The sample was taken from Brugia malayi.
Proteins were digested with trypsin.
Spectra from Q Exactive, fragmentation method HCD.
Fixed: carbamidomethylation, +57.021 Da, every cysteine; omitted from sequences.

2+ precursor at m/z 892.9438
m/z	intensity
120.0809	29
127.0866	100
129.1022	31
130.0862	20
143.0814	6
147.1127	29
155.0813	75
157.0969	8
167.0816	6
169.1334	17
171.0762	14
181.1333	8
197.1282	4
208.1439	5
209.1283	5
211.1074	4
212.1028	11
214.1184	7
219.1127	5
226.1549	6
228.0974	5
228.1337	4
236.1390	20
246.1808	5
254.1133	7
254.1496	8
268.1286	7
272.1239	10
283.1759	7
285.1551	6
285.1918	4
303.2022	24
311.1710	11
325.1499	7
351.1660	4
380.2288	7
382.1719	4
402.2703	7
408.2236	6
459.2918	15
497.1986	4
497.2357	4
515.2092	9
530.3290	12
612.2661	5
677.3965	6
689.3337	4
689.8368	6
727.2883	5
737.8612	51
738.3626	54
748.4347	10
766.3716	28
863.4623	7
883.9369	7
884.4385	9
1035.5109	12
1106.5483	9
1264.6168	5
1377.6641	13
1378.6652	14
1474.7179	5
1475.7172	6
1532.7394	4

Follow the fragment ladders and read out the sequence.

Precursor (2+) at m/z 892.9438: neutral mass 1783.873 Da.

For the y series, read from the C-terminus and start from water plus a proton (19.018):
y1 147.1127: +128.0949 = K
y2 246.1808: +99.0681 = V
y3 303.2022: +57.0214 = G
y4 402.2703: +99.0681 = V
y5 459.2918: +57.0215 = G
y6 530.3290: +71.0372 = A
y7 677.3965: +147.0675 = F
y8 748.4347: +71.0382 = A
y9 863.4623: +115.0276 = D
y11 1035.5109: +172.0486 = tentatively D + G, order unknown
y12 1106.5483: +71.0374 = A
y14 1264.6168: +158.0685 = tentatively A + S, or G + T, order unknown
y15 1377.6641: +113.0473 = P(+15.99)
y16 1474.7179: +97.0538 = P
Difference between MH+ and the last y ion: 310.16 = residues not identified by this step

Stepping through the b ions from the N-terminus, beginning from a proton (1.007):
b2 155.0813: +154.0740 = tentatively G + P, order unknown
b3 254.1496: +99.0683 = V
b4 311.1710: +57.0214 = G
b5 408.2236: +97.0526 = P

Together the steps give <154.0740>VGPP(+15.99)<158.0685>A<172.0486>DAFAGVGVK, with each open stretch written as its mass.

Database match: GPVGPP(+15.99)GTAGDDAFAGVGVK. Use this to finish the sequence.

154.0740 = GP (calculated 154.074)
158.0685 = GT (calculated 158.069)
172.0486 = GD (calculated 172.048)
The peptide's calculated mass is 1783.874 Da.

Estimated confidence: very likely, 90%
Explained peaks: 120.0809 [imm(F)], 127.0866 [a2], 129.1022 [y1-H2O], 130.0862 [y1-NH3], 143.0814 [internal P(+15.99)G-CO], 147.1127 [y1], 155.0813 [b2], 157.0969 [internal VG], 169.1334 [internal PV-CO], 171.0762 [internal P(+15.99)G], 197.1282 [internal PV], 211.1074 [internal PP(+15.99)], 214.1184 [internal GVG], 219.1127 [internal AF], 226.1549 [a3], 228.1337 [internal AGV], 236.1390 [b3-H2O], 246.1808 [y2], 254.1133 [internal P(+15.99)GT-H2O], 254.1496 [b3], 268.1286 [internal GPP(+15.99)], 272.1239 [internal P(+15.99)GT], 283.1759 [a4], 285.1551 [internal AGVG], 285.1918 [y3-H2O], 303.2022 [y3], 311.1710 [b4], 325.1499 [internal GPP(+15.99)G], 380.2288 [a5], 402.2703 [y4], 408.2236 [b5], 459.2918 [y5], 497.2357 [internal PP(+15.99)GTAG], 515.2092 [internal P(+15.99)GTAGD], 530.3290 [y6], 677.3965 [y7], 689.3337 [y15^2+], 689.8368 [y15^2+ 13C], 737.8612 [y16^2+], 738.3626 [y16^2+ 13C], 748.4347 [y8], 766.3716 [y17^2+], 863.4623 [y9], 883.9369 [p-H2O^2+], 884.4385 [p-H2O^2+ 13C], 1035.5109 [y11], 1106.5483 [y12], 1264.6168 [y14], 1377.6641 [y15], 1378.6652 [y15 13C], 1474.7179 [y16], 1475.7172 [y16 13C]